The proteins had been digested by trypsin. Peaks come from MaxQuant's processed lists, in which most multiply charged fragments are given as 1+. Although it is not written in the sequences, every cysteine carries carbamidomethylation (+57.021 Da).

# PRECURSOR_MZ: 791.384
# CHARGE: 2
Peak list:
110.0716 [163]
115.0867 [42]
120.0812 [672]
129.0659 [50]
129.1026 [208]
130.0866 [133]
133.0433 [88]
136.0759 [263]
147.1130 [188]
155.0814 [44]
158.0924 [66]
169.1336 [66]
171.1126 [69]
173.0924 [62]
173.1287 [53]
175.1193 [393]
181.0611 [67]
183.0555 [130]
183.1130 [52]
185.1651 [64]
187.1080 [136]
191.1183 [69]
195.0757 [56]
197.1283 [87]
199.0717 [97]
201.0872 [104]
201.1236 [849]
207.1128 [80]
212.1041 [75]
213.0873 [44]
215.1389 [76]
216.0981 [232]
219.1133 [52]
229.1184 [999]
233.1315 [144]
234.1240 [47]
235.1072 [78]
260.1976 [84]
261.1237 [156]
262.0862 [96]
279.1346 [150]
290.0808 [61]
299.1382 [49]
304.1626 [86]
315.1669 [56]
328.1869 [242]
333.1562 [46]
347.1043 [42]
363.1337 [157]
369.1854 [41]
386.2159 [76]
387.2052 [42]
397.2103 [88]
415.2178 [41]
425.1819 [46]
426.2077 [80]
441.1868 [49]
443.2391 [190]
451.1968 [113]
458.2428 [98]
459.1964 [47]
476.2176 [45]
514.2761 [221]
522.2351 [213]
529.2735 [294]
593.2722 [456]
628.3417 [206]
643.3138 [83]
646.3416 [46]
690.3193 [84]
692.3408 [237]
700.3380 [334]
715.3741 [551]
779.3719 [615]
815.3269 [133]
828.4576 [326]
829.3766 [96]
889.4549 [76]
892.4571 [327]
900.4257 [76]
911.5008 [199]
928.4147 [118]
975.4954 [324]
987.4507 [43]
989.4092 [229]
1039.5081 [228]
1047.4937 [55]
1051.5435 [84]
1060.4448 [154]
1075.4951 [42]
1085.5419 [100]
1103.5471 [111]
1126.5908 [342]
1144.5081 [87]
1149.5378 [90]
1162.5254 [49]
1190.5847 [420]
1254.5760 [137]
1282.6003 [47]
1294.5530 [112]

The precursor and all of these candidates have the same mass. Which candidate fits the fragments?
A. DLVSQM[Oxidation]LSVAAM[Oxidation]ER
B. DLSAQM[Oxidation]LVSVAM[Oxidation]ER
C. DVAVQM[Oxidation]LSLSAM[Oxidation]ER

A, sequence DLVSQM[Oxidation]LSVAAM[Oxidation]ER. For the b and y ions, the match counts are 13 for A, 5 for B and 4 for C.

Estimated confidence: confident, 99%
Peak assignments:
158.0924	y1-17
175.1193	y1
201.1236	a2
229.1184	b2
304.1626	y2
315.1669	VSQ internal
328.1869	b3
363.1337	SQM[Oxidation] internal
397.2103	b4-18
415.2178	b4
451.1968	y3
476.2176	SQM[Oxidation]L internal
522.2351	y4
529.2735	y5-64
593.2722	y5
628.3417	y6-64
690.3193	b6
692.3408	y6
715.3741	y7-64
779.3719	y7
828.4576	y8-64
892.4571	y8
975.4954	y9-64
1103.5471	y10-64
1149.5378	y10-18
1190.5847	y11-64
1254.5760	y11